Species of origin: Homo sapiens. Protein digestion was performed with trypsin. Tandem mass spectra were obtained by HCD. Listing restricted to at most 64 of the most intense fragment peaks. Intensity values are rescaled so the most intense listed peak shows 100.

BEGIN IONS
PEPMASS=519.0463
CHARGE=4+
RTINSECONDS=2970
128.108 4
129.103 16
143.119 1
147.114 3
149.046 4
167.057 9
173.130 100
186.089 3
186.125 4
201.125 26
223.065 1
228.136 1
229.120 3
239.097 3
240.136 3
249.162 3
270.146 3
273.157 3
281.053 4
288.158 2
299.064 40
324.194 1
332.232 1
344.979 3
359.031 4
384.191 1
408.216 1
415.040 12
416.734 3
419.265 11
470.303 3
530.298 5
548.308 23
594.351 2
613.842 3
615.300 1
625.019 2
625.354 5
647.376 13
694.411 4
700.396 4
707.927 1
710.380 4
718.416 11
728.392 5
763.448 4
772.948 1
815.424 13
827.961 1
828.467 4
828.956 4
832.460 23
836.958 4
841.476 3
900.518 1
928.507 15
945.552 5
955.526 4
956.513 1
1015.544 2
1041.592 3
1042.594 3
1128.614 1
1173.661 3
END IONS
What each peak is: 147.11 [y1]; 332.23 [y3]; 419.27 [y4]; 548.31 [y5]; 647.38 [y6]; 324.19 [y6 2+]; 718.42 [y7]; 832.46 [y8]; 416.73 [y8 2+]; 945.55 [y9]; 1173.66 [y11]; 707.93 [y13 2+]; 836.96 [y15 2+]; 625.02 [y17 3+]; 201.13 [b2]; 288.16 [b3]; 900.52 [b8]; 1015.54 [b9]; 1128.61 [b10]; 827.96 [b15 2+]; 129.10 [y1-H2O]; 530.30 [y5-H2O]; 700.40 [y7-H2O]; 815.42 [y8-NH3]; 408.22 [y8-NH3 2+]; 928.51 [y9-NH3]; 1041.59 [y10-NH3]; 763.45 [y14-H2O 2+]; 270.15 [b3-H2O]; 955.53 [b18-NH3 2+]; 173.13 [a2]; 186.09 [int. NA]; 186.13 [int. GK]; 228.14 [int. IN]; 229.12 [int. ID]; 273.16 [int. SGK]; 470.30 [int. KIDI]; 625.35 [y17 3+ iso1]; 1042.59 [y10-NH3 iso1]
Best hit: SLSIEEKIDIINAVESGKK
Chance of being right: 99%
Formula: C90H157N23O32
Calculated mass: 2072.1365 Da
Intensity explained: 72%
Bonds covered: 14 of 18
Taxon: Homo sapiens
Precursor neutral mass: 2072.156 Da